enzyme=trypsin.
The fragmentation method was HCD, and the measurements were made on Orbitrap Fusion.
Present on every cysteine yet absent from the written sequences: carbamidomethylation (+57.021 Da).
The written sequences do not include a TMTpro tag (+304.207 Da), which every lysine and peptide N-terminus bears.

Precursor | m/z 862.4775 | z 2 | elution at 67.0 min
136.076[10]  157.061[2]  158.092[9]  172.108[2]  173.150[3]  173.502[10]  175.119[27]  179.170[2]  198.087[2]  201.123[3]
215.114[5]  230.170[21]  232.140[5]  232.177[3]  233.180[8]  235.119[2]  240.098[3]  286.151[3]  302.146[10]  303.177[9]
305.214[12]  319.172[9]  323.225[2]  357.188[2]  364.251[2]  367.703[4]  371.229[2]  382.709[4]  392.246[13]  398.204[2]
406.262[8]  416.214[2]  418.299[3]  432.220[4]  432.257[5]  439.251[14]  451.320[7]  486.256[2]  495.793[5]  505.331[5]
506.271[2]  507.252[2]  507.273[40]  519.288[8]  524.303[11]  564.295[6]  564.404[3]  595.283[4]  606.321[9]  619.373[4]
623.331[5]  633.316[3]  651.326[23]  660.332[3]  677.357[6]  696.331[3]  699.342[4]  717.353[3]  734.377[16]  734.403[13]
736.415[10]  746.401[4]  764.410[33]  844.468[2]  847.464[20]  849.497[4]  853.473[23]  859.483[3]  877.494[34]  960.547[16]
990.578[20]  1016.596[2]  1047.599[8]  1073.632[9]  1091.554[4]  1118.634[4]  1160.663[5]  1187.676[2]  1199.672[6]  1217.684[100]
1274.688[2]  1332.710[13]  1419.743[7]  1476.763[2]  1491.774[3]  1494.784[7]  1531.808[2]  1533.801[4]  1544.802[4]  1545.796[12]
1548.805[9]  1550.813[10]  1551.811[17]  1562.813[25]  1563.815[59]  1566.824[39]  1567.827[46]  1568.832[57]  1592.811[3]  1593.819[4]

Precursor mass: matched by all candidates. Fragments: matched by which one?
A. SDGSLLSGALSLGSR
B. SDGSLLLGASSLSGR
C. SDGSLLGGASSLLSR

B; SDGSLLLGASSLSGR. How many b and y ions match? 16 for A, 23 for B and 13 for C.

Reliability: almost certain
Identified fragments: 175.119 [y1], 232.140 [y2], 319.172 [y3], 432.257 [y4], 519.288 [y5], 606.321 [y6], 677.357 [y7], 734.377 [y8], 847.464 [y9], 960.547 [y10], 1073.632 [y11], 1160.663 [y12], 1217.684 [y13], 1332.710 [y14], 392.246 [b1], 507.273 [b2], 564.295 [b3], 651.326 [b4], 764.410 [b5], 877.494 [b6], 990.578 [b7], 1047.599 [b8], 1118.634 [b9], 158.092 [y1-NH3], 215.114 [y2-NH3], 302.146 [y3-NH3], 660.332 [y7-NH3], 717.353 [y8-NH3], 1199.672 [y13-H2O], 633.316 [b4-H2O], 746.401 [b5-H2O], 859.483 [b6-H2O], 1274.688 [b11-H2O], 364.251 [a1], 623.331 [a4], 736.415 [a5], 849.497 [a6], 853.473 [precursor-H2O^2], 201.123 [internal-SL], 371.229 [internal-GSLL], 305.214 [cleaved tag]